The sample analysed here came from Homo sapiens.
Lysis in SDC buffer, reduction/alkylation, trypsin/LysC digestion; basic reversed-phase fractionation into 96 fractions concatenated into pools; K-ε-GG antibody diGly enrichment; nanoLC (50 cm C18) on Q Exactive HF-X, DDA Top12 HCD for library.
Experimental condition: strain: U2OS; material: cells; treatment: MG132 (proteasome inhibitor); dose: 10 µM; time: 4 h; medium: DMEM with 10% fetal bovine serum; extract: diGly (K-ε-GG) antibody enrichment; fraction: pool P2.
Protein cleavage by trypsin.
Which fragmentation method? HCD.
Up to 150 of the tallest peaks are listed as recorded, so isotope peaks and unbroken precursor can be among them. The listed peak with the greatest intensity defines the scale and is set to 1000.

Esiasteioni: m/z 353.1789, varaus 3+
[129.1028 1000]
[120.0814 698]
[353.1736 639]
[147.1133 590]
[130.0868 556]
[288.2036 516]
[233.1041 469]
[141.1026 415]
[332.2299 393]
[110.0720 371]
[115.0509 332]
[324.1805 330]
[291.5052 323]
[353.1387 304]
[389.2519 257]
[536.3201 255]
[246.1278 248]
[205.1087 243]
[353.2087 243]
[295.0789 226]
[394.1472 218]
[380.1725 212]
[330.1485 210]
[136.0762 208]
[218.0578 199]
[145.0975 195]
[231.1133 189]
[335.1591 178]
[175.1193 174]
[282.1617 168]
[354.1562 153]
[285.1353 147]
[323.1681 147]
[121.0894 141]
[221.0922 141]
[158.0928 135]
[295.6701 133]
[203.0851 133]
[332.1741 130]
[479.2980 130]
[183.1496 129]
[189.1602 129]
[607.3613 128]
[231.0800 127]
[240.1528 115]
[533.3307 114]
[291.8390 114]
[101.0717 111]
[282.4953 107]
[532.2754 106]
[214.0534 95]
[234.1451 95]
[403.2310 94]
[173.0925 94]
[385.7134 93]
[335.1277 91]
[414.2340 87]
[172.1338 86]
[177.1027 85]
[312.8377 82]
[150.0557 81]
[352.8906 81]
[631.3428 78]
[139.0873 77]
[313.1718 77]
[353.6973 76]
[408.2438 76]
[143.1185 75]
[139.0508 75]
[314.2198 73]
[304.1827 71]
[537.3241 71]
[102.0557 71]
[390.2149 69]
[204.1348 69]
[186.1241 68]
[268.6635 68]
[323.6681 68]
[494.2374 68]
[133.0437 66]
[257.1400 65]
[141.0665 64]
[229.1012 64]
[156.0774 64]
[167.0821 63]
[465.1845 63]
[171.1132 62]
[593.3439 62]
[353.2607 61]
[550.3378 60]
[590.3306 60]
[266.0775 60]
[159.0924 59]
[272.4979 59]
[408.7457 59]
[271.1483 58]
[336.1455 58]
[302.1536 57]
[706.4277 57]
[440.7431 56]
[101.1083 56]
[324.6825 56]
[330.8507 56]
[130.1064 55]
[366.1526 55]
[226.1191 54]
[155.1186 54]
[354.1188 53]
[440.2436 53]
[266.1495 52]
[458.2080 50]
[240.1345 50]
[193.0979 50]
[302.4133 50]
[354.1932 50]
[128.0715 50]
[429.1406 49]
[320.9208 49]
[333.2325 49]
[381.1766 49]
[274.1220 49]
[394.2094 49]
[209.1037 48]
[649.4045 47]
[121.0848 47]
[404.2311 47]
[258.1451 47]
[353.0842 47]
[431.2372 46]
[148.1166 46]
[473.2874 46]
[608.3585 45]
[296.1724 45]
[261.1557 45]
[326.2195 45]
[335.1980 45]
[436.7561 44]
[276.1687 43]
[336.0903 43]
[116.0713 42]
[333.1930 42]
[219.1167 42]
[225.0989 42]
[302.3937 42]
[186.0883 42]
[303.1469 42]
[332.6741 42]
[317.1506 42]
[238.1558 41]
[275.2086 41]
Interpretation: M[Oxidation]M[Oxidation]VAGFK[GG]K
Est. probability: 0.99
Other candidates: none
PTMs: oxidation on M1, oxidation on M2 and a diglycine remnant of ubiquitin on K7 | Chemical formula: C45H76N12O13S2 | Monoisotopic mass: 1056.5096 Da | Intensity explained: 27% | Bonds covered: 6 of 7 | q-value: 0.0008 | Protein match: Heterogeneous nuclear ribonucleoprotein U (HNRNPU, Q00839) | Protein positions: 537-544 | Protein's organism: Homo sapiens | Measured neutral mass: 1056.515 Da | Residues whose order the peaks leave open: none
Labelled peaks: 147.1133 is y1, 389.2519 is y2, 536.3201 is y3, 268.6635 is y3^2, 593.3439 is y4, 295.0789 is b2, 394.1472 is b3, 465.1845 is b4, 129.1028 is y1-18, 130.0868 is y1-17, 324.1805 is y5-17^2, 231.0800 is b2-64, 330.1485 is b3-64, 458.2080 is b5-64, 366.1526 is a3, 101.1083 is imm. K, 120.0814 is imm. F, 121.0848 is imm. F 13C, 130.1064 is y1-18 13C, 148.1166 is y1 13C, 324.6825 is y5-17^2 13C, 537.3241 is y3 13C